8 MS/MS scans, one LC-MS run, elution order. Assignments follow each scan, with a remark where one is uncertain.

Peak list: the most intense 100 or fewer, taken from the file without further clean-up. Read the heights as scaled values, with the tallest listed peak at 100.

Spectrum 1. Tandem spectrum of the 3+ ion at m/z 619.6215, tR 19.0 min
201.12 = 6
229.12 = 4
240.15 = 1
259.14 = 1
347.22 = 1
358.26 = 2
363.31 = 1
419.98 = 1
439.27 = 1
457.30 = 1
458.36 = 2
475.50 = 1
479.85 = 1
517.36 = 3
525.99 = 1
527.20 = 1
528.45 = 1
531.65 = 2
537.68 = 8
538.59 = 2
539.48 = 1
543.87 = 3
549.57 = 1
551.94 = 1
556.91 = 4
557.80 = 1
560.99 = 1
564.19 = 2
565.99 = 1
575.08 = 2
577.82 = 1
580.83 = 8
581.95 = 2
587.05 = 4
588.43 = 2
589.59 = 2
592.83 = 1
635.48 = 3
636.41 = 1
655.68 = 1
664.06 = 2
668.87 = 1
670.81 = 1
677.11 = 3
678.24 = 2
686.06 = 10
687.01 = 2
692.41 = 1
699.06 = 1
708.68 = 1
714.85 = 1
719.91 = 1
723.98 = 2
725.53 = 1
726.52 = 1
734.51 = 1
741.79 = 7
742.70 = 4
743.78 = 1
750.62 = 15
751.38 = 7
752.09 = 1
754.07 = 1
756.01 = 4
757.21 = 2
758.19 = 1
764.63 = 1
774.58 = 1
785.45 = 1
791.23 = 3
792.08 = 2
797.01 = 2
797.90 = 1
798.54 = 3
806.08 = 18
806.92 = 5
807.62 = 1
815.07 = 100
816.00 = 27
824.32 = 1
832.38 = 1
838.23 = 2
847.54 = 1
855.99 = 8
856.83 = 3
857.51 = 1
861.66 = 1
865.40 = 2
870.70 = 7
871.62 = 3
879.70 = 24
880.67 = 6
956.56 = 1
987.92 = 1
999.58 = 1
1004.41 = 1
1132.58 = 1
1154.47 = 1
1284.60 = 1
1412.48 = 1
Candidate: VEEEEERCQHLQAEK
Posterior probability: 90%
Protein match: Myosin-9 (MYH9, P35579)
Species: Homo sapiens
Peaks accounted for: 201.12 = a(2); 229.12 = b(2); 537.68 = y(13)-18^3; 543.87 = y(13)^3; 556.91 = y(9)^2; 580.83 = y(14)-18^3; 635.48 = b(10)^2; 686.06 = y(11)^2; 750.62 = y(12)^2; 756.01 = b(12)^2; 791.23 = b(13)^2; 806.08 = y(13)-18^2; 815.07 = y(13)^2; 855.99 = b(14)^2; 879.70 = y(14)^2

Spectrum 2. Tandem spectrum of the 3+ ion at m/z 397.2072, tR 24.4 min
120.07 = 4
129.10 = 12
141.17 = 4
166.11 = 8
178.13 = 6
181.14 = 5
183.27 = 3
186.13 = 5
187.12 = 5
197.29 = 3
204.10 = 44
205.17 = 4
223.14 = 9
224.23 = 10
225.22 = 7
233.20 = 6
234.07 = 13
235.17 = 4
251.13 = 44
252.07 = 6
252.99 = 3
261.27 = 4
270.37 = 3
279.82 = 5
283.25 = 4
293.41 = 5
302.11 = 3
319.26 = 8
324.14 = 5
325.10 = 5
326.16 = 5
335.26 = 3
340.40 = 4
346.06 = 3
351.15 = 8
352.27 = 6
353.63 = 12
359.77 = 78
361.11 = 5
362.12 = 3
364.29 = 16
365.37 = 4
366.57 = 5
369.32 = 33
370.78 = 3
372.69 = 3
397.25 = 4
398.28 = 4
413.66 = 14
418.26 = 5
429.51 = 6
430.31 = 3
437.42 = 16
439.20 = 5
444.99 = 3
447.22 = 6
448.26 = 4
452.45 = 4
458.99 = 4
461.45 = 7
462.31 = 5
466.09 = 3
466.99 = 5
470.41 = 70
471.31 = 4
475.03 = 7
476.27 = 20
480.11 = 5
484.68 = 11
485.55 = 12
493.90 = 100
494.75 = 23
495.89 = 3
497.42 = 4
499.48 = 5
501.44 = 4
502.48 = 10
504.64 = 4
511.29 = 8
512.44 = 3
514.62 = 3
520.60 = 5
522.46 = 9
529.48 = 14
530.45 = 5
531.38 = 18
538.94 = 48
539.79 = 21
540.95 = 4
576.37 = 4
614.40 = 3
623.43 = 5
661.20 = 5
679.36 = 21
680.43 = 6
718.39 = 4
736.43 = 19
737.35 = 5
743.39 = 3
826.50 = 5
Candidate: LHLFCEKDGK
Posterior probability: 90%
Protein match: E3 ubiquitin-protein ligase TRIM21 (TRIM21, P19474)
Species: Homo sapiens
Peaks accounted for: 120.07 = imm. F; 129.10 = y(1)-18; 204.10 = y(2); 223.14 = a(2); 224.23 = y(4)^2; 251.13 = b(2); 319.26 = y(3); 359.77 = y(9)^3; 364.29 = b(3); 365.37 = b(3) iso1; 413.66 = y(7)^2; 447.22 = y(4); 470.41 = y(8)^2; 493.90 = b(8)^2; 511.29 = b(4); 512.44 = b(4) iso1; 522.46 = b(9)^2; 538.94 = y(9)^2; 576.37 = y(5); 614.40 = b(5); 679.36 = y(6); 680.43 = y(6) iso1; 743.39 = b(6); 826.50 = y(7)

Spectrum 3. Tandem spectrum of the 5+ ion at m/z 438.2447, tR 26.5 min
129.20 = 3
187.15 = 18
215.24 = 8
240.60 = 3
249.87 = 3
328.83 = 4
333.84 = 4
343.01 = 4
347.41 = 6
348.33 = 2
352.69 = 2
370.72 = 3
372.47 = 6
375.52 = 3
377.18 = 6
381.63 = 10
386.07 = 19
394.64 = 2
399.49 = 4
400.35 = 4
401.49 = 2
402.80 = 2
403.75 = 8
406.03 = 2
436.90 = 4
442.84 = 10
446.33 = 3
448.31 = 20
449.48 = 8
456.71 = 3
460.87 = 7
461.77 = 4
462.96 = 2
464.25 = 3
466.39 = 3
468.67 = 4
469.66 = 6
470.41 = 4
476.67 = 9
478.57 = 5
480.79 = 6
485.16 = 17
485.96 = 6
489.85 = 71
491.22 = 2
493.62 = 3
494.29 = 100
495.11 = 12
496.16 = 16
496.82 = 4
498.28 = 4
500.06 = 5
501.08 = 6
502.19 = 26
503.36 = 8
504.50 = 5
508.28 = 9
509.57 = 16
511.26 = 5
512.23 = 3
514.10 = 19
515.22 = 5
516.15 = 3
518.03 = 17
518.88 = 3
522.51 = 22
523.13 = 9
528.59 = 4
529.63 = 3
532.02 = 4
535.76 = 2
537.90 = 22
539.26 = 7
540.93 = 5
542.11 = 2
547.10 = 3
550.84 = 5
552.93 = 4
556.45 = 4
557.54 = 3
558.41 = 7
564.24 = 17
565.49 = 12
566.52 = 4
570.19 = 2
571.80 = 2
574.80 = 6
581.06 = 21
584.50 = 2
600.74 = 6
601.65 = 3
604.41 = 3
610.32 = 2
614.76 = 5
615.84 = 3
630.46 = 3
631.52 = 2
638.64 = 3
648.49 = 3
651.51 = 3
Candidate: EEMPEQTAKRMLSLLGILK
Posterior probability: 75%
Peaks accounted for: 187.15 = y(3)^2; 494.29 = y(9)^2; 523.13 = b(9)^2

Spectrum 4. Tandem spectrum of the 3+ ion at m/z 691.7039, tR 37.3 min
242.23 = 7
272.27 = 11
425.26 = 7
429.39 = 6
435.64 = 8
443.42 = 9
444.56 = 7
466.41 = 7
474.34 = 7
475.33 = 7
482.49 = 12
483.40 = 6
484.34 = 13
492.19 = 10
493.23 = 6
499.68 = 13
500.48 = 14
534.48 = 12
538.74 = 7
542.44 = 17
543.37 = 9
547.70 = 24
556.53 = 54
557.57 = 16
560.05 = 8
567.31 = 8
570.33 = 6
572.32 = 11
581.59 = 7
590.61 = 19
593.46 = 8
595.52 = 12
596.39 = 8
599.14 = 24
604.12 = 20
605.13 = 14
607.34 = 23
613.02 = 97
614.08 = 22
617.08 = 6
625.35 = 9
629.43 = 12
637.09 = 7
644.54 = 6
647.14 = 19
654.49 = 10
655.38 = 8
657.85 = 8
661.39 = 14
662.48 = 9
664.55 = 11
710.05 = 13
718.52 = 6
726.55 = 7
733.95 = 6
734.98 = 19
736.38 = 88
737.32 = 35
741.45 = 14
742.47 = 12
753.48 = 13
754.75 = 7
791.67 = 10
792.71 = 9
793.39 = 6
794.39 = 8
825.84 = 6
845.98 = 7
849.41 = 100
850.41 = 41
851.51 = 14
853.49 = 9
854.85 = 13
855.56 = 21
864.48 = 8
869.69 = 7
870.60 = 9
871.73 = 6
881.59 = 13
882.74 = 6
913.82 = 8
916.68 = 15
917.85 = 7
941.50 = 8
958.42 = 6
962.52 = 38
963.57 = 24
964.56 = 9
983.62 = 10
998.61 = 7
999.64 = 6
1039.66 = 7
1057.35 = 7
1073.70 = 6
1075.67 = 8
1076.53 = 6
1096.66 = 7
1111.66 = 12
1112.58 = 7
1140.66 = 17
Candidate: LKKLEEEQIILEDQNCK
Posterior probability: 90%
Protein match: Myosin-9 (MYH9, P35579)
Species: Homo sapiens
Peaks accounted for: 242.23 = b(2); 425.26 = y(7)^2; 466.41 = b(4)-17; 474.34 = y(4)-18; 492.19 = y(4); 556.53 = b(9)^2; 607.34 = y(5); 613.02 = b(10)^2; 733.95 = b(12)^2; 736.38 = y(6); 737.32 = y(6) iso1; 741.45 = b(6); 791.67 = b(13)^2; 849.41 = y(7); 850.41 = y(7) iso1; 853.49 = b(7)-17; 855.56 = b(14)^2; 870.60 = b(7); 871.73 = b(7) iso1; 916.68 = y(15)^2; 962.52 = y(8); 963.57 = y(8) iso1; 998.61 = b(8); 999.64 = b(8) iso1; 1075.67 = y(9); 1076.53 = y(9) iso1; 1111.66 = b(9); 1112.58 = b(9) iso1

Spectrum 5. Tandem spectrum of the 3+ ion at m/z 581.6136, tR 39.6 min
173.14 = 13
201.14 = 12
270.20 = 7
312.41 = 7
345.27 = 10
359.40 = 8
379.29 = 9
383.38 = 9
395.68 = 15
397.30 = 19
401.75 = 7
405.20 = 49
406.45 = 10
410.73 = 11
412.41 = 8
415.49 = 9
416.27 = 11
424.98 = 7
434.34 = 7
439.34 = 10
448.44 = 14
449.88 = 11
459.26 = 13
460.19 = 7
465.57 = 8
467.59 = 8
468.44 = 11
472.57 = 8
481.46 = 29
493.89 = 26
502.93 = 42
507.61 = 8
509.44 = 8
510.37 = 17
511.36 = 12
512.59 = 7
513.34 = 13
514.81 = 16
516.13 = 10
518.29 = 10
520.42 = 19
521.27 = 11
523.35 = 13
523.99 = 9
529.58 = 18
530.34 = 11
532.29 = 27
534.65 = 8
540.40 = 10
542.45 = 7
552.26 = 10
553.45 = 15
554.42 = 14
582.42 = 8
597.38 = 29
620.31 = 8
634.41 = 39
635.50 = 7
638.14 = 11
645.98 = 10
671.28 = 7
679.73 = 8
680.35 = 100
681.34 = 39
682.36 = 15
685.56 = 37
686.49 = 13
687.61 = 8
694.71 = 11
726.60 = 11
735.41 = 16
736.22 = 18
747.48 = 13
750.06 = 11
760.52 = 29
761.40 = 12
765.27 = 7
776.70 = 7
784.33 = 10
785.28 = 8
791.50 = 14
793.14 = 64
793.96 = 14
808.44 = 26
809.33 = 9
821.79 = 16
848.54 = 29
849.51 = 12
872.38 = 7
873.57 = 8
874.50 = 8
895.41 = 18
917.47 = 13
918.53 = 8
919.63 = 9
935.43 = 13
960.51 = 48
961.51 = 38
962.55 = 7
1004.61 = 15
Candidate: TGDGKILYSQCGDVMR
Posterior probability: 90%
Protein match: Myosin light polypeptide 6 (MYL6, P60660)
Species: Homo sapiens
Peaks accounted for: 405.20 = y(3); 424.98 = b(8)^2; 448.44 = y(8)^2; 459.26 = b(5); 468.44 = b(9)^2; 520.42 = y(4); 532.29 = b(10)^2; 680.35 = y(6); 681.34 = y(6) iso1; 685.56 = b(7); 686.49 = b(7) iso1; 735.41 = y(13)^2; 793.14 = y(14)^2; 808.44 = y(7); 809.33 = y(7) iso1; 848.54 = b(8); 849.51 = b(8) iso1; 895.41 = y(8)

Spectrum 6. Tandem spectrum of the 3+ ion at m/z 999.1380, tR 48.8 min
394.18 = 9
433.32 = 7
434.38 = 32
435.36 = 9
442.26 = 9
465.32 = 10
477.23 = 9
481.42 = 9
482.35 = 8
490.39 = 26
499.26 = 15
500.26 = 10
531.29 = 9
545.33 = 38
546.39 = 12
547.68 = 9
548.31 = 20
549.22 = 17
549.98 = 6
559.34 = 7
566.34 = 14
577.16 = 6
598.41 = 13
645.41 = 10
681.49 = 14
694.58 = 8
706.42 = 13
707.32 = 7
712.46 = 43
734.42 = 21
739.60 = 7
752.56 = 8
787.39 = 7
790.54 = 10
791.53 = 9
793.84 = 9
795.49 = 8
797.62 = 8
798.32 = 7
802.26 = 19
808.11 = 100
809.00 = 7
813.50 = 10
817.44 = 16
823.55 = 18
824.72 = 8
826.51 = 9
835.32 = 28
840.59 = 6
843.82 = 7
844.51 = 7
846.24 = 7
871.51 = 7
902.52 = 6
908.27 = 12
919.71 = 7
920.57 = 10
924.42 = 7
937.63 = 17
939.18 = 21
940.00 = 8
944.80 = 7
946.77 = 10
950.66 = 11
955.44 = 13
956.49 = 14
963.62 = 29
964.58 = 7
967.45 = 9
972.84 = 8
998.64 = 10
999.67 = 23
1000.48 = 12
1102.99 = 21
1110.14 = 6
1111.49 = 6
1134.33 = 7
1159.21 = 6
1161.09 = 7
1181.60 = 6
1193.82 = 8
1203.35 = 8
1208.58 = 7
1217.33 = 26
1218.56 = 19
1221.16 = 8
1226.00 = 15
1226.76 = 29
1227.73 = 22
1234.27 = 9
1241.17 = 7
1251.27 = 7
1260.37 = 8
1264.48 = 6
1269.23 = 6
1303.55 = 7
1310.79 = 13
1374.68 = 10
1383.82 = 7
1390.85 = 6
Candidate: ETQTDSISRYETSSTSAGDRYDSLLGR
Posterior probability: 90%
Formula: C122H195N37O51
Calculated monoisotopic mass: 2994.3803 Da
Mass error: +4.0 ppm
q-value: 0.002
Protein match: Protein phosphatase 1 regulatory subunit 12A (PPP1R12A, O14974)
Species: Homo sapiens
Peaks accounted for: 442.26 = b(4)-18; 490.39 = y(8)^2; 545.33 = y(5); 546.39 = y(5) iso1; 712.46 = y(19)^3; 793.84 = b(14)^2; 808.11 = y(22)^3; 823.55 = y(7); 824.72 = y(7) iso1; 908.27 = y(17)^2; 1181.60 = b(10); 1226.00 = b(22)^2

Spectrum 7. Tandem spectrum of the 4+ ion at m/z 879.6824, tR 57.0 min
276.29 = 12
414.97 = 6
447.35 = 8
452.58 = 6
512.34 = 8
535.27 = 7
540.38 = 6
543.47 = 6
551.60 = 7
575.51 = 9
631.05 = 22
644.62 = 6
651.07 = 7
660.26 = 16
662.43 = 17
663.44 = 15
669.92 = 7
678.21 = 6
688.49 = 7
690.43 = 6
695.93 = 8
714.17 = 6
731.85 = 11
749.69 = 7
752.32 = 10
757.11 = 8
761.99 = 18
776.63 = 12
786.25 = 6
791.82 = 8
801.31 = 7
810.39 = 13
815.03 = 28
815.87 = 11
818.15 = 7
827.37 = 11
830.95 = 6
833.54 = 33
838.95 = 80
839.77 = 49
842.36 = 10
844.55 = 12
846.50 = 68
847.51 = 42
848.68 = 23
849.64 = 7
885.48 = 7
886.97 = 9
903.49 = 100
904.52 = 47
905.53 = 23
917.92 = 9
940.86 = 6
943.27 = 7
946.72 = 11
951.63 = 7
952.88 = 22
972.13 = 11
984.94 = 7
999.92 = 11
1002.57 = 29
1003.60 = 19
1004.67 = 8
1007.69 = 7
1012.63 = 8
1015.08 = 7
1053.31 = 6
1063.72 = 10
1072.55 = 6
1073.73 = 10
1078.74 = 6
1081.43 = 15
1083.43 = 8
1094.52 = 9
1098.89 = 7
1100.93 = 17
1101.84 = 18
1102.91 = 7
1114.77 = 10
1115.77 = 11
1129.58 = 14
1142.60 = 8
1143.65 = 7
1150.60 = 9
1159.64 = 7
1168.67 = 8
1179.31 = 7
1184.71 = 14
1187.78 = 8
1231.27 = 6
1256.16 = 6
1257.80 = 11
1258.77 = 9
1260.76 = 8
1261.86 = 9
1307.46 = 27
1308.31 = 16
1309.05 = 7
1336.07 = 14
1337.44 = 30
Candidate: SQVIEKFEALDIEKAEHMETNAVGPSPSSDTR
Posterior probability: 90%
Formula: C149H239N41O55S
Calculated monoisotopic mass: 3514.6886 Da
Mass error: +3.4 ppm
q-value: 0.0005
Protein match: Myosin phosphatase Rho-interacting protein (MPRIP, Q6WCQ1)
Species: Homo sapiens
Peaks accounted for: 276.29 = y(2); 540.38 = b(5)-17; 631.05 = b(11)^2; 662.43 = y(6); 838.95 = b(22)^3; 846.50 = y(8); 847.51 = y(8) iso1; 885.48 = y(9)-18; 903.49 = y(9); 904.52 = y(9) iso1; 1002.57 = y(10); 1003.60 = y(10) iso1; 1073.73 = y(11); 1114.77 = b(19)^2 or b(31)^3; 1187.78 = y(12); 1257.80 = b(22)^2; 1260.76 = b(11); 1307.46 = b(23)^2; 1336.07 = b(24)^2

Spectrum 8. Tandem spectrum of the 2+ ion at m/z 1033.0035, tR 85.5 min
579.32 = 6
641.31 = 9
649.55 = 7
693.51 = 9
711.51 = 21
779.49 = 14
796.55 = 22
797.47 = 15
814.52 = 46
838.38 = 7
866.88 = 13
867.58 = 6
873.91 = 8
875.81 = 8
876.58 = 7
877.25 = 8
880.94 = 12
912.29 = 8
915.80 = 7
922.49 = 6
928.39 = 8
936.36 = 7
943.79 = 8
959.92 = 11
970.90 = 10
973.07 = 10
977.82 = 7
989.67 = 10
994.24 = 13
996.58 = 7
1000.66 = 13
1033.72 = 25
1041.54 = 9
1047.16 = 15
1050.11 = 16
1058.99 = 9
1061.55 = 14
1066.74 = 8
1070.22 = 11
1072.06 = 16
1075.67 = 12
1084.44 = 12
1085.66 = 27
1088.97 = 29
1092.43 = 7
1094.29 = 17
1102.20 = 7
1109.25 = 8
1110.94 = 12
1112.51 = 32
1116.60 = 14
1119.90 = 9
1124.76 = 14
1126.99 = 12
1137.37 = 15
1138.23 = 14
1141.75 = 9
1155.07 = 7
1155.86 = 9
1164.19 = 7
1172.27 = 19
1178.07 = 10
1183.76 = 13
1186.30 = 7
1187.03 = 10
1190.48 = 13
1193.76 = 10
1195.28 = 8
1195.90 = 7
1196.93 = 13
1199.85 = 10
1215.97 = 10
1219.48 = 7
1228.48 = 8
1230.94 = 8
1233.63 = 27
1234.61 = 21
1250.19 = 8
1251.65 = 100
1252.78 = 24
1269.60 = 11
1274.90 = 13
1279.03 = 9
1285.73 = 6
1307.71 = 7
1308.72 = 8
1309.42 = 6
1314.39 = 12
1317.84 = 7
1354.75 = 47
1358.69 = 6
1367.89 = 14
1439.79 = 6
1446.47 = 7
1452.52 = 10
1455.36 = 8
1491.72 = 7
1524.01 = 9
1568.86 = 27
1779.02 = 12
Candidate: NTAPLTLCPLNIGSQGSTDY
Posterior probability: 90%
Protein match: E3 ubiquitin-protein ligase TRIM21 (TRIM21, P19474)
Species: Homo sapiens
Peaks accounted for: 693.51 = b(7)-18; 711.51 = b(7); 796.55 = b(8)-18; 814.52 = b(8) or y(8); 996.58 = a(10); 1041.54 = y(10); 1233.63 = y(12)-18 or b(12)-18; 1251.65 = y(12); 1252.78 = y(12) iso1; 1308.72 = b(13); 1354.75 = y(13); 1524.01 = b(15); 1568.86 = y(15); 1779.02 = y(17)

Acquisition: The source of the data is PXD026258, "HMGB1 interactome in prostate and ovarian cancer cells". The biological source of the sample is Homo sapiens. Conditions of this sample: material: cancer cells. Digestion was done with trypsin. Spectra from LTQ Orbitrap Velos, fragmentation method CID. Fragment m/z values are accurate only to about 0.5.